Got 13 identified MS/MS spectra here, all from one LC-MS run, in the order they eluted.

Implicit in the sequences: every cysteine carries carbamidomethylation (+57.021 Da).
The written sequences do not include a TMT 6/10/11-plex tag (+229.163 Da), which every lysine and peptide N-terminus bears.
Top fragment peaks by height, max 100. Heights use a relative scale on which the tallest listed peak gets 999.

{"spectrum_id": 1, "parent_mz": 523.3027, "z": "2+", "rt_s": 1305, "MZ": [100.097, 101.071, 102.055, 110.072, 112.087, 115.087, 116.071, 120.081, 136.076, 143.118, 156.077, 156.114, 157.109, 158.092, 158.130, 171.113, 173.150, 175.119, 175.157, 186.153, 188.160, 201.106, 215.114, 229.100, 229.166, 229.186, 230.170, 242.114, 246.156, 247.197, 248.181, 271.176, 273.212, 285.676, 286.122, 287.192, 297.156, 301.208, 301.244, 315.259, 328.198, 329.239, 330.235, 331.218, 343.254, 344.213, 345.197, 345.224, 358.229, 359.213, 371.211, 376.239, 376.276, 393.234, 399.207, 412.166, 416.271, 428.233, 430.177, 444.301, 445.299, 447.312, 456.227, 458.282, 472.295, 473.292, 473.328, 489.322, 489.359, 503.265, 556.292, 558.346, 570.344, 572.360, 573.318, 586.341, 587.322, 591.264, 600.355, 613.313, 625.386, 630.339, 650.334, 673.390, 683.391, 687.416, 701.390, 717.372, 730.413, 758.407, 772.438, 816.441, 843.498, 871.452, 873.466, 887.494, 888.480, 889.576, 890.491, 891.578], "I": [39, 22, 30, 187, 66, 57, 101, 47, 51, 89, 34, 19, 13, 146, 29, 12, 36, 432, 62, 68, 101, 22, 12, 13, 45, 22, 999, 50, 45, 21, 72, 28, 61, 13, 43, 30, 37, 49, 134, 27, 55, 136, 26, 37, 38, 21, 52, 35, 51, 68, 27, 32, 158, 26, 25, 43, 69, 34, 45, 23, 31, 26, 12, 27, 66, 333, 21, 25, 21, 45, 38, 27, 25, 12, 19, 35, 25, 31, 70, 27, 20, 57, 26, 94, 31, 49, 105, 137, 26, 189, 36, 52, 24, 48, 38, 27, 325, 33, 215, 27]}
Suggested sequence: VSGPMGIR (very strong)
Molecular formula: C42[13C]4H81N12[15N]O12S; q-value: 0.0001
Annotated peaks: whole tag = 230.170, y1 = 175.119, b3 = 473.292, b6 = 758.407, y1-NH3 = 158.092, y7 = 717.372, b1 = 329.239, a1 = 301.244, b5 = 701.390, a5 = 673.390, b2 = 416.271, immonium R-NH3 = 112.087, y6 = 630.339, y3-NH3 = 328.198, SGP internal = 242.114, GPM internal = 286.122, y5-NH3 = 556.292, y3 = 345.224, a3 = 445.299, y2-NH3 = 271.176, y6-NH3 = 613.313, a6 = 730.413, PMGI internal = 399.207, b4 = 570.344, y5 = 573.318, y1-H2O = 157.109

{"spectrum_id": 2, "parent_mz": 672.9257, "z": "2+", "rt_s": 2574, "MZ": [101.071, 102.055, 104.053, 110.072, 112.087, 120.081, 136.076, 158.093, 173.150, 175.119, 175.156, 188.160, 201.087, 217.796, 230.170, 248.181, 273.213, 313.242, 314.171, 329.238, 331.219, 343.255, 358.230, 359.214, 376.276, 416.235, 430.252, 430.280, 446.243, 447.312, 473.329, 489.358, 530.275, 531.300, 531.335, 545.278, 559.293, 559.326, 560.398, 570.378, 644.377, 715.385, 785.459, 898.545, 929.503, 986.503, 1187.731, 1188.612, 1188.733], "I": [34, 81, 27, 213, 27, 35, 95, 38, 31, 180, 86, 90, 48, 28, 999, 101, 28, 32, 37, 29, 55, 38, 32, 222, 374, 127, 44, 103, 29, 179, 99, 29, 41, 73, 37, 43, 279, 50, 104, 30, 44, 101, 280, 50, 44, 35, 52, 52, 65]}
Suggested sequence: EAELLIAK (very strong)
Molecular formula: C56[13C]8H111N11[15N]2O17; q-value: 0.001
Annotated peaks: whole tag = 230.170, y1 = 376.276, b5 = 785.459, b3 = 559.293, b1 = 359.214, y2 = 447.312, y3 = 560.398, immonium E = 102.055, a3 = 531.300, a1 = 331.219, b6 = 898.545, b2 = 430.252, AEL internal = 314.171

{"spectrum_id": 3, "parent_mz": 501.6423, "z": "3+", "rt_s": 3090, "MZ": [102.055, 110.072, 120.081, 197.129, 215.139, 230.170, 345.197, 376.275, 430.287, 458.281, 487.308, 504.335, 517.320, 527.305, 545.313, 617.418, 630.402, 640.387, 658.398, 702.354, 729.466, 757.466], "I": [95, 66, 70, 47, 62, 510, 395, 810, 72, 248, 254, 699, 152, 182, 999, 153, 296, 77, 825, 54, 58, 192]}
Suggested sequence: DLSLVEIQK (very strong)
Molecular formula: C62[13C]8H121N13[15N]2O20; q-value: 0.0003
Annotated peaks: b3 = 545.313, b4 = 658.398, y1 = 376.275, y2 = 504.335, whole tag = 230.170, b1 = 345.197, a4 = 630.402, y2-NH3 = 487.308, b2 = 458.281, b5 = 757.466, b3-H2O = 527.305, y3 = 617.418, a3 = 517.320, immonium E = 102.055, b4-H2O = 640.387, a2 = 430.287, a5 = 729.466

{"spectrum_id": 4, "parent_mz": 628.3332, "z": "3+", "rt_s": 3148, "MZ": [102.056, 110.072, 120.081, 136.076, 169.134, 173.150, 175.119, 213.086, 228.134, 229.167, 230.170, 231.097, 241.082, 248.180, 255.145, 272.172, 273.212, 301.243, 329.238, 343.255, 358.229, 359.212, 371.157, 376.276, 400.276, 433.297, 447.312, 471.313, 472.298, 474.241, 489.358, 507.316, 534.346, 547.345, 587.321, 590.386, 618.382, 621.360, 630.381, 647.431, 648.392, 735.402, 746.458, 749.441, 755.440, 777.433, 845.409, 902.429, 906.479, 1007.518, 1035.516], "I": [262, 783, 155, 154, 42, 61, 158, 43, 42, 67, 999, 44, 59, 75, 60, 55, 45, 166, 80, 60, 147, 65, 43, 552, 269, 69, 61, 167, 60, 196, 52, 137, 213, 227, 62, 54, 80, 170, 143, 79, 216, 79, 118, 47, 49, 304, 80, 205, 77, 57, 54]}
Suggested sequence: VAFTEEEINNMK (very strong)
Molecular formula: C77[13C]8H137N17[15N]2O26S; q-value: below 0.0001
Annotated peaks: whole tag = 230.170, y1 = 376.276, b5 = 777.433, b2 = 400.276, immonium E = 102.056, b3 = 547.345, b4 = 648.392, y3 = 621.360, a1 = 301.243, immonium F = 120.081, b4-H2O = 630.381, y2 = 507.316, b1 = 329.238, y4 = 735.402, b6 = 906.479, a7 = 1007.518, b7 = 1035.516, a5 = 749.441

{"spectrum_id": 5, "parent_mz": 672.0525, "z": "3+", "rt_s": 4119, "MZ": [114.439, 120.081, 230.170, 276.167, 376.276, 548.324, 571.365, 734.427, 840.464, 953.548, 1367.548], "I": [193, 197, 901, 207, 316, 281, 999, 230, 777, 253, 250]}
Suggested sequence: EIVPGDIVEVSVGDK (strong)
Molecular formula: C84[13C]8H154N18[15N]2O29; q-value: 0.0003
Annotated peaks: b3 = 571.365, whole tag = 230.170, b6 = 840.464, y1 = 376.276, y3 = 548.324, b7 = 953.548, y5 = 734.427

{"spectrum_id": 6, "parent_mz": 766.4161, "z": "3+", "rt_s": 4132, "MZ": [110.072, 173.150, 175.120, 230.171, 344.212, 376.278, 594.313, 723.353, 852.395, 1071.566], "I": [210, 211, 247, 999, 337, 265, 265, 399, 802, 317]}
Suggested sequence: NSYEETLDQLETLKR (strong)
Molecular formula: C94[13C]8H167N23[15N]2O34; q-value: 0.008
Annotated peaks: whole tag = 230.171, b5 = 852.395, b4 = 723.353, b1 = 344.212, b3 = 594.313, y1 = 175.120

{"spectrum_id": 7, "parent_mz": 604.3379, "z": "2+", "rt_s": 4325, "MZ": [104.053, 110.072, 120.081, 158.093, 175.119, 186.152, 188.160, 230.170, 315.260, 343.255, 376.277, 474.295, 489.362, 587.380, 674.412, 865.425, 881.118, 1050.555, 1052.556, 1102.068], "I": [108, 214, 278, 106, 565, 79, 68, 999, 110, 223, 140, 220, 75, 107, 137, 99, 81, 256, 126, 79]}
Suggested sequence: LMISMLDR (very strong)
Molecular formula: C49[13C]4H95N12[15N]O14S2; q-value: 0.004
Annotated peaks: whole tag = 230.170, y1 = 175.119, b1 = 343.255, b2 = 474.295, b4 = 674.412, a1 = 315.260, immonium M = 104.053, b3 = 587.380, y1-NH3 = 158.093, y7 = 865.425

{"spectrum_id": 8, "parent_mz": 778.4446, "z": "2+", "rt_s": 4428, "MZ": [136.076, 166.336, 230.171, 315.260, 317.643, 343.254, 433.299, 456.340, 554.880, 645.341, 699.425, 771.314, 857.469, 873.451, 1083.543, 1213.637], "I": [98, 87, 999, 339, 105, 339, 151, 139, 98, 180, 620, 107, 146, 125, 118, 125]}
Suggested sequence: LLQDYFNGK (very strong)
Molecular formula: C67[13C]8H116N14[15N]2O19; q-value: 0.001
Annotated peaks: whole tag = 230.171, b4 = 699.425, b1 = 343.254, a1 = 315.260, y2 = 433.299, y5 = 857.469, b2 = 456.340, y8 = 1213.637, y7-NH3 = 1083.543, immonium Y = 136.076

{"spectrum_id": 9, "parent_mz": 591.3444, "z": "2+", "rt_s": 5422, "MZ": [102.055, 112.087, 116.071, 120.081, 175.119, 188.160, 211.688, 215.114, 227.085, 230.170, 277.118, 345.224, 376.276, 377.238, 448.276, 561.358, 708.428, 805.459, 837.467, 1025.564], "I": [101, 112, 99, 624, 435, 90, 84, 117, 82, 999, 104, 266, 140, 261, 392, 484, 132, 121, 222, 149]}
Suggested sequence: FALFEIGR (very strong)
Molecular formula: C54[13C]4H89N12[15N]O13; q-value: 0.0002
Annotated peaks: whole tag = 230.170, immonium F = 120.081, b3 = 561.358, y1 = 175.119, b2 = 448.276, y3 = 345.224, b1 = 377.238, b5 = 837.467, b4 = 708.428, y7 = 805.459, y2-NH3 = 215.114, immonium R-NH3 = 112.087, FE internal = 277.118, immonium E = 102.055

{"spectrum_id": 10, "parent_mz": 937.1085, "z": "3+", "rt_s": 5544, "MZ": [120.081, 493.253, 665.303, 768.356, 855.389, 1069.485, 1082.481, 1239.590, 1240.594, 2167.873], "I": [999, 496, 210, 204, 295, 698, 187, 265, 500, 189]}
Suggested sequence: TCYNSVDLGFLIDGSSSVGDGNFR (strong)
Molecular formula: C118[13C]4H186N31[15N]O42S; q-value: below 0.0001
Annotated peaks: immonium F = 120.081, b7 = 1069.485, y4 = 493.253, b5 = 855.389, b9 = 1239.590, y6 = 665.303, b4 = 768.356, y11 = 1082.481

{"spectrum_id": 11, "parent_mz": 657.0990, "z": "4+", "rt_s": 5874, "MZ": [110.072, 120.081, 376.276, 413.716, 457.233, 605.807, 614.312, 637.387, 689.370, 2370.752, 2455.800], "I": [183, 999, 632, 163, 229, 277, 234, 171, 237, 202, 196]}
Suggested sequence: TQTEHSINSLLTASFENFK (strong)
Molecular formula: C111[13C]8H187N27[15N]2O37; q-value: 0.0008
Annotated peaks: immonium F = 120.081, y1 = 376.276, b4 = 689.370, b9(2+) = 614.312, b6(2+) = 457.233, immonium H = 110.072, y3 = 637.387, b5(2+) = 413.716

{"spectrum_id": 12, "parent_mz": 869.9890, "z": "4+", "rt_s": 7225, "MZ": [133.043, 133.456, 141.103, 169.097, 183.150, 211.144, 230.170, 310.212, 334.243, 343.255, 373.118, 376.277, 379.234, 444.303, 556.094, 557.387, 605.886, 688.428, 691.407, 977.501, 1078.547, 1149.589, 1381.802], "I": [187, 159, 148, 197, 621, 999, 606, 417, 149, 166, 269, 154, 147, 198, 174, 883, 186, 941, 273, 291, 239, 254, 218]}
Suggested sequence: LTLMCETAPAPLVLDLQGDLESFKK (strong)
Molecular formula: C148[13C]12H265N32[15N]3O45S2; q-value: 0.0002
Annotated peaks: PL internal = 211.144, b4 = 688.428, b3 = 557.387, PL-CO internal = 183.150, whole tag = 230.170, PLV internal = 310.212, b6 = 977.501, y8(2+) = 691.407, b8 = 1149.589, b7 = 1078.547, y8 = 1381.802, b2 = 444.303, AP internal = 169.097, immonium C(cam) = 133.043, b1 = 343.255, y1 = 376.277, AP-CO internal = 141.103, PAPL internal = 379.234

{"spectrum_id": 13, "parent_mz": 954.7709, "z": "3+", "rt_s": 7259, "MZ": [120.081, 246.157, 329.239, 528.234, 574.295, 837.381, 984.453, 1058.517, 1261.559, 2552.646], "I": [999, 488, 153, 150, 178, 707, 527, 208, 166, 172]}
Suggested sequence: VYDDDFFECLDGVANALDNVDAR (strong)
Molecular formula: C121[13C]4H185N30[15N]O44S; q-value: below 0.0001
Annotated peaks: immonium F = 120.081, b5 = 837.381, b6 = 984.453, y2 = 246.157, y10 = 1058.517, y5 = 574.295, b1 = 329.239

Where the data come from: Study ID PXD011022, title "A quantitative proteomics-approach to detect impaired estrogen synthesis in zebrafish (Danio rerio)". organism=Danio rerio. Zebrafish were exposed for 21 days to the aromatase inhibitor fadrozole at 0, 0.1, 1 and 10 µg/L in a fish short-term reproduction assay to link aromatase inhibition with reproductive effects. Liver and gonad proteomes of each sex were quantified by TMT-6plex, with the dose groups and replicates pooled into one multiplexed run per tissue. Conditions of this sample: material: testis; time: 21 days exposure. For digestion, trypsin was used. Mass spectrometer used: Q Exactive.